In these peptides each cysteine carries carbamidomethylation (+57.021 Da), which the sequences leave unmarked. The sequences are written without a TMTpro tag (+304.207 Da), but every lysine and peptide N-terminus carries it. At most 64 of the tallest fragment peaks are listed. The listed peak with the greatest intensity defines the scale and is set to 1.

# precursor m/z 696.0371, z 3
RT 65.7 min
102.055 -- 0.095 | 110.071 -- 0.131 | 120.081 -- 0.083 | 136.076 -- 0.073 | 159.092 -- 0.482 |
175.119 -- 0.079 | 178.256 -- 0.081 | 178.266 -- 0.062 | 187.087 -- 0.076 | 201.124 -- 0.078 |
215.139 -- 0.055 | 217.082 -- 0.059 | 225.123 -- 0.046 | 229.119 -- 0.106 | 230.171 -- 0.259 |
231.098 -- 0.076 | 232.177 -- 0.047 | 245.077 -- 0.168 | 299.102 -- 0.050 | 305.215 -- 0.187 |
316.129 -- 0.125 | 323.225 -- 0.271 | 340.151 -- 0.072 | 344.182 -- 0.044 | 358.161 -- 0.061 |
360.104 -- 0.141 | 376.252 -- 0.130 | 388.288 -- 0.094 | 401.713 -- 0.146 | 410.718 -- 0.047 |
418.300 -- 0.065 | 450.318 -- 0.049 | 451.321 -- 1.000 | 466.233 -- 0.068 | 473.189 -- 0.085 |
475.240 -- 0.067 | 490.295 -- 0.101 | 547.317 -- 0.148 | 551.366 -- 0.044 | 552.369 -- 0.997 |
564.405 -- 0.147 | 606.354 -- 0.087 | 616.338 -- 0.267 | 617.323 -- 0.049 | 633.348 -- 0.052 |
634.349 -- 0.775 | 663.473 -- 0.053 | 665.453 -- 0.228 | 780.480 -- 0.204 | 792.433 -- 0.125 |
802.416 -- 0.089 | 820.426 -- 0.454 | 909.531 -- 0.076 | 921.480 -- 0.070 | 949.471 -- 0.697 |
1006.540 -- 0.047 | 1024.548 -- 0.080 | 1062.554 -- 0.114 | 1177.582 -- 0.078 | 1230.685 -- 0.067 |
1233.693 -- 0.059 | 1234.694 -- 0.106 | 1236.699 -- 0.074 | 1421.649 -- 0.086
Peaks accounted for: 451.32 is y1, 552.37 is y2, 665.45 is y3, 780.48 is y4, 909.53 is y5, 1024.55 is y6, 376.25 is b1, 490.30 is b2, 547.32 is b3, 634.35 is b4, 820.43 is b5, 949.47 is b6, 1062.55 is b7, 1177.58 is b8, 1421.65 is b10, 1006.54 is y6-H2O, 616.34 is b4-H2O, 617.32 is b4-NH3, 802.42 is b5-H2O, 606.35 is a4, 792.43 is a5, 921.48 is a6, 201.12 is LD-CO internal, 215.14 is LT internal, 217.08 is DE-CO internal, 229.12 is LD internal, 245.08 is DE internal, 316.13 is WE internal, 340.15 is ELD-H2O internal, 358.16 is ELD internal, 360.10 is DED internal, 473.19 is LDED internal, 102.06 is Imm-E, 159.09 is Imm-W, 305.22 is cleaved tag
Proposed peptides:
1) ANGSWELDEDLTK (confidence 0.99)
Explained intensity: 75% | Bonds covered: 12 of 12 | Species: Mus musculus | Neutral mass: 2085.089 Da

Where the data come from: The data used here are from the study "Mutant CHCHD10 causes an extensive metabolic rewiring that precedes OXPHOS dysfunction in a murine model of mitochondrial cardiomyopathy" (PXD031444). This one is from Mus musculus. Conditions of this sample: material: heart. Digestion was done with trypsin. The measurements used Orbitrap Fusion Lumos as the mass spectrometer and HCD for fragmentation.